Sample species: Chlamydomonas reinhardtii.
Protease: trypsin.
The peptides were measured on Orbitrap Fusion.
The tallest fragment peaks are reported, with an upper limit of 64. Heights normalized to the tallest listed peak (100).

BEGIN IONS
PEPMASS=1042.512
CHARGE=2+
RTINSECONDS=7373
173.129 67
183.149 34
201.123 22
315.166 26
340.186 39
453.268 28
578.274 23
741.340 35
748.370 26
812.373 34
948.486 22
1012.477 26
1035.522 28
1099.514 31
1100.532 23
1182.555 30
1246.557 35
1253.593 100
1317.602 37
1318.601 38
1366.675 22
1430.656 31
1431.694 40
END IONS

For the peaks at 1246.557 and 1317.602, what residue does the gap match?
The spacing of 71.045 matches alanine (A), whose residue mass is 71.037.

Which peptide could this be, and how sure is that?
SINPLELAM[Oxidation]SSLAYM[Oxidation]QQR
How sure: near certain

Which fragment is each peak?
173.129 -> a2; 201.123 -> b2; 315.166 -> b3; 340.186 -> internal-PLE; 453.268 -> internal-PLEL; 578.274 -> y4; 741.340 -> y5; 748.370 -> y6-CH4SO; 812.373 -> y6; 948.486 -> y8-CH4SO; 1012.477 -> y8; 1035.522 -> y9-CH4SO; 1099.514 -> y9; 1182.555 -> y10-CH4SO; 1246.557 -> y10; 1253.593 -> y11-CH4SO; 1317.602 -> y11; 1318.601 -> y11 iso1; 1366.675 -> y12-CH4SO; 1430.656 -> y12

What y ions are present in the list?
y4, y5, y6, y8, y9, y10, y11 and y12.